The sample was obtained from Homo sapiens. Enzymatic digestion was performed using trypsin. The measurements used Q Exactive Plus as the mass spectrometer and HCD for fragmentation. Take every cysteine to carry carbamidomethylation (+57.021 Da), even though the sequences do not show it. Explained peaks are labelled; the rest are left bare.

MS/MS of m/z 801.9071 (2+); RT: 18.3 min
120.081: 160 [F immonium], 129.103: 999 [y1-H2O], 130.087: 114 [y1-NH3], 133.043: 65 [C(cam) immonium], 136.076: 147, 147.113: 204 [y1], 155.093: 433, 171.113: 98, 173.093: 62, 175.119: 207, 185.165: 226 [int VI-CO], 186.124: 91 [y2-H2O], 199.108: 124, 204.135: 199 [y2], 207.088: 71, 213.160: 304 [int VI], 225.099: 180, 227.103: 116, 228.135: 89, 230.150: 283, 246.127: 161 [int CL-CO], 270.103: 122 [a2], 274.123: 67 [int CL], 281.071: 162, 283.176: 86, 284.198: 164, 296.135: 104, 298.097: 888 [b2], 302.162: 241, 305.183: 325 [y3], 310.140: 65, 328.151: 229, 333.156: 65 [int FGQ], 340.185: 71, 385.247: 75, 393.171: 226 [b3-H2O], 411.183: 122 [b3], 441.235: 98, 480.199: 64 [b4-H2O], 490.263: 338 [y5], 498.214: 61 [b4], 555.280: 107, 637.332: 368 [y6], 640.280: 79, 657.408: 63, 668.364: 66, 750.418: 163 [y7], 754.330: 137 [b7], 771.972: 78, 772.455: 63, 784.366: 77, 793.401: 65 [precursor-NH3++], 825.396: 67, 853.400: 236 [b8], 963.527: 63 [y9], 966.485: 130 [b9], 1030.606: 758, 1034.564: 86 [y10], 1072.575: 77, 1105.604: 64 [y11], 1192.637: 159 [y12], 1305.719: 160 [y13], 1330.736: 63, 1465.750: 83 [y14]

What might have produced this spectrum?
- HCLSAANVIFGQTGK (near certain, 99%)

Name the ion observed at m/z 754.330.
The peak at m/z 754.330 comes from b7, that is, the first 7 residues (HCLSAAN), charge 1+.

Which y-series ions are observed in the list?
y1, y2, y3, y5, y6, y7, y9, y10, y11, y12, y13 and y14.

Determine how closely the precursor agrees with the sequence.
The m/z should be 801.9065 in theory, so the error is +0.8 ppm.